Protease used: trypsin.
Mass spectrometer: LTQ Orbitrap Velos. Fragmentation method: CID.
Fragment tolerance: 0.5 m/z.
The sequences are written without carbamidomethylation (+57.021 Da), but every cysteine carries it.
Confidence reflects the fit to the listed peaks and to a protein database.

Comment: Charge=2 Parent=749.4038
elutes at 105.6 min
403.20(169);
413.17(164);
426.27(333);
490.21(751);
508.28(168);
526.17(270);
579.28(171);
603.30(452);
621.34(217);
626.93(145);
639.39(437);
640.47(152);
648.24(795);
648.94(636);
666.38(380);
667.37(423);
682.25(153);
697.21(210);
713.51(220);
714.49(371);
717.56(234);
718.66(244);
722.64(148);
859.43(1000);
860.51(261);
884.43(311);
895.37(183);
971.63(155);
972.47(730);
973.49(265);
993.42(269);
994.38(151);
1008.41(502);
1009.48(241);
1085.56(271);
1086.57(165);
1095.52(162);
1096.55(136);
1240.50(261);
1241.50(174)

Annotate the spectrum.
859.43: y7 | 648.24: y11^2 | 490.21: y4 | 972.47: y8 | 1008.41: b9 | 603.30: y5 | 639.39: b6 | 1085.56: y9 | 526.17: b5 | 973.49: y8+i | 860.51: y7+i | 1009.48: b9+i | 621.34: b6-H2O | 895.37: b8 | 403.20: y3 | 508.28: b5-H2O | 1086.57: y9+i | 413.17: b4 | 1095.52: b10 | 640.47: b6+i | 1096.55: b10+i

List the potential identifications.
DSPLLLQQISAM(ox)R(+10) (0.99)